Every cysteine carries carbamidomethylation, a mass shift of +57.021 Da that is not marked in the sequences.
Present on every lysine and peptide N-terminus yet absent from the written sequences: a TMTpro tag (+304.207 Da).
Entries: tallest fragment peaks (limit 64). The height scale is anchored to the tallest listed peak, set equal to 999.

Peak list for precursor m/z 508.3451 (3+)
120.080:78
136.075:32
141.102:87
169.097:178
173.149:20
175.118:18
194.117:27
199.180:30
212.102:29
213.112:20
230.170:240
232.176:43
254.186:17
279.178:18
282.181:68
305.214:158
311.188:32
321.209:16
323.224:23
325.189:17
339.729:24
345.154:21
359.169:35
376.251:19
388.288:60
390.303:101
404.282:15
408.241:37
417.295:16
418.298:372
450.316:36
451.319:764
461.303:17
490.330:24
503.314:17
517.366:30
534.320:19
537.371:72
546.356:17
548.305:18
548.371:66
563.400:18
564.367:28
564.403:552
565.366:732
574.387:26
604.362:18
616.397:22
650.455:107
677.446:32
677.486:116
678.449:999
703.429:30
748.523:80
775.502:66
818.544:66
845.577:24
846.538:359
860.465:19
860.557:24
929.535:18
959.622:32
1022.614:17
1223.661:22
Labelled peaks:
451.319 → y1 +K
564.403 → y2 +L
677.486 → y3 +I
748.523 → y4 +A
845.577 → y5 +P
418.298 → b1 +L
565.366 → b2 +F
678.449 → b3 +L
775.502 → b4 +P
846.538 → b5 +A
959.622 → b6 +I
390.303 → a1
537.371 → a2
650.455 → a3
818.544 → a5
141.102 → int(PA-CO)
169.097 → int(PA)
282.181 → int(LPA)
120.080 → F immonium
305.214 → whole tag
Proposed sequence: LFLPAILK [almost certain]
PTMs: only the fixed ones | Molecular formula: C63[13C]14H129N11[15N]4O15 | Monoisotopic mass: 1522.0144 Da | Intensity explained: 79% | Protein's organism: Mus musculus | Measured neutral mass: 1522.013 Da | Order not fixed by the main ion series: none

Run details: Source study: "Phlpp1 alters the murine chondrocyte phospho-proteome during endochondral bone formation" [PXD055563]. Species sampled: Mus musculus. The digest was prepared with trypsin. MS/MS acquired on Orbitrap Fusion Lumos.